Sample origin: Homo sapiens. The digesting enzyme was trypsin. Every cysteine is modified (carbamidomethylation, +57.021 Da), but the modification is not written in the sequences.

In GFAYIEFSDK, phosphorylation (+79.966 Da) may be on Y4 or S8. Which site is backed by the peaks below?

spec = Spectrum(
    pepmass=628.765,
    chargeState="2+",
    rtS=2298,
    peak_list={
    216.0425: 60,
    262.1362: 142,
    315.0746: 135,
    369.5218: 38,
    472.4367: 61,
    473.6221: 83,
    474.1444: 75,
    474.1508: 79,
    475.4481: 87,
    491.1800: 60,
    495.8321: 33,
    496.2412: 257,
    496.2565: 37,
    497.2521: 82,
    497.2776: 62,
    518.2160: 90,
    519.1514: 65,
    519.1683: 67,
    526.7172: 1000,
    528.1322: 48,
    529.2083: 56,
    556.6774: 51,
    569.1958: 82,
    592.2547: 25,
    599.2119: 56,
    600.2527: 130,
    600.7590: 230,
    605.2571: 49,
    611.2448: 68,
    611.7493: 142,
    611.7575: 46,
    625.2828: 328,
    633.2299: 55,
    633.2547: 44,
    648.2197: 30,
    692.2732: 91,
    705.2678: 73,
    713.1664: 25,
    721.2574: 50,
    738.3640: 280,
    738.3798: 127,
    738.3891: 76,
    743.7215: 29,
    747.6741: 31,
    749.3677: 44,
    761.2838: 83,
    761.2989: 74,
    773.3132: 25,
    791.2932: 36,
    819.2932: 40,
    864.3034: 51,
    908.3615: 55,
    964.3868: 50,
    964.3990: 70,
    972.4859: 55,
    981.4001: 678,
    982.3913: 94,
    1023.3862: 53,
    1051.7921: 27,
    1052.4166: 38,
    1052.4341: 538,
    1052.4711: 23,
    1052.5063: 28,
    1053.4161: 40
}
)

The modification must be on Y4, not on S8, to fit y4 at 496.2412, y5 at 625.2828 and y6 at 738.3640. GFAY(ph)IEFSDK, with Y4 as the site.

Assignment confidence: 99%
Peaks accounted for: {"imm(Y(ph))": 216.04, "y2": 262.14, "int AY(ph)": 315.07, "y4": 496.24, "y8-NH3++": 518.22, "b4": 519.17, "y8++": 526.72, "y9++": 600.25, "y5": 625.28, "int Y(ph)IEF": 633.23, "y6": 738.36, "b6": 761.28, "b7": 908.36, "y7-NH3": 964.39, "y7": 981.40, "y8": 1052.43}